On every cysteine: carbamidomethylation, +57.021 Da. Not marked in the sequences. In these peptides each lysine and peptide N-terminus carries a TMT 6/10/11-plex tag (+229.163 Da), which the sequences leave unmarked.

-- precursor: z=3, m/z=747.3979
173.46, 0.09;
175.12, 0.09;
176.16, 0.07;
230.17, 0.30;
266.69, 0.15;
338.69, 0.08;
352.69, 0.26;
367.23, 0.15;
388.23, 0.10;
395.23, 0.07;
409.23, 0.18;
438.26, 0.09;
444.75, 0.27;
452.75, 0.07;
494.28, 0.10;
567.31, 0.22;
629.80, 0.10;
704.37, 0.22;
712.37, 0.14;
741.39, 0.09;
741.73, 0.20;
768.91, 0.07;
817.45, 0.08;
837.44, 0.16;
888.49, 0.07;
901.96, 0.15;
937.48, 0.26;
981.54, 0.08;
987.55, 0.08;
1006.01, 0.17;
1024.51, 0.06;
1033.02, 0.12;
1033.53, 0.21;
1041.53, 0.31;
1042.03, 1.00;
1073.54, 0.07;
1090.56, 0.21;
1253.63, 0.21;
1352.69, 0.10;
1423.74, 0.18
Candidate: HAEHIAVYGEENEKR [0.99]
Formula: C92[13C]8H156N26[15N]2O30; Intensity explained: 64%; Bond coverage: 12 of 14; Species: Chaetomium thermophilum
Explained peaks:
| m/z | ion |
|---|---|
| 175.12 | y1 |
| 230.17 | tag ion |
| 266.69 | y2++ |
| 352.69 | b4++ |
| 367.23 | b1 |
| 388.23 | y4++ |
| 409.23 | b5++ |
| 438.26 | b2 |
| 444.75 | b6++ |
| 452.75 | y5++ |
| 494.28 | b7++ |
| 567.31 | b3 |
| 704.37 | b4 |
| 712.37 | y10++ |
| 741.39 | precursor-H2O+++ |
| 741.73 | precursor-NH3+++ |
| 768.91 | y11++ |
| 817.45 | b5 |
| 837.44 | y12++ |
| 888.49 | b6 |
| 901.96 | y13++ |
| 937.48 | y14++ |
| 987.55 | b7 |
| 1073.54 | y7-NH3 |
| 1090.56 | y7 |
| 1253.63 | y8 |
| 1352.69 | y9 |
| 1423.74 | y10 |

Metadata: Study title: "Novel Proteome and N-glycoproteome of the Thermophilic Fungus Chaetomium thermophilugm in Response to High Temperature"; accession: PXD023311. The specimen is from Thermochaetoides thermophila. Sample details: strain: CGMCC 3.17990; material: mycelium; medium: CCM medium; time: 3 days growth; temperature: 30, 50 and 55 °C mixed in one TMT set; fraction: 6. Digest: trypsin. For these measurements the instrument was Q Exactive Plus and fragmentation was done by HCD.